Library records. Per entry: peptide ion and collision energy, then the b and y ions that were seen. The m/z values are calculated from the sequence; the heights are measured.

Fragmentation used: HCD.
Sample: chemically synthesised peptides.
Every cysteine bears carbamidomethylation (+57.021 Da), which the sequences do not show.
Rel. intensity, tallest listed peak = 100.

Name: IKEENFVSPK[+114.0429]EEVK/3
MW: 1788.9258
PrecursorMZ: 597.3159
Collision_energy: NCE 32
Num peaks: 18
147.113 17 y1
242.186 5 b2
246.181 14 y2
371.229 3 b3
375.224 2 y3
381.195 3 b6(2+)
422.232 43 y6(2+)
465.748 21 y7(2+)
504.266 12 y4
614.314 15 b5
746.404 16 y5
761.383 49 b6
838.928 7 y13(2+)
843.457 87 y6
860.451 11 b7
930.489 100 y7
947.483 5 b8
1029.557 15 y8

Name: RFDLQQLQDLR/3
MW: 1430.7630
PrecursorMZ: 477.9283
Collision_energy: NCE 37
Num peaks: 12
175.119 19 y1
288.203 89 y2
304.177 5 b2
330.677 1 b5(2+)
403.230 14 y3
419.204 100 b3
531.289 35 y4
532.288 56 b4
644.373 25 y5
660.346 34 b5
772.431 12 y6
788.405 16 b6

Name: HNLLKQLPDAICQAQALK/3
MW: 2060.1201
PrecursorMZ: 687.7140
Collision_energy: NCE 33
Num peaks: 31
147.113 56 y1
252.109 84 b2
260.197 20 y2
331.234 25 y3
365.193 57 b3
367.719 24 b6(2+)
424.261 31 b7(2+)
459.293 26 y4
472.787 5 b8(2+)
478.277 62 b4
530.330 32 y5
565.819 17 b10(2+)
606.372 29 b5
607.814 35 y11(2+)
622.362 13 b11(2+)
658.388 24 y6
664.356 5 y12(2+)
734.431 17 b6
766.406 11 b13(2+)
792.432 6 y14(2+)
818.419 100 y7
847.515 32 b7
901.473 5 b16(2+)
931.503 30 y8
1002.540 40 y9
1117.567 26 y10
1130.632 7 b10
1214.620 85 y11
1243.716 6 b11
1327.704 10 y12
1455.762 5 y13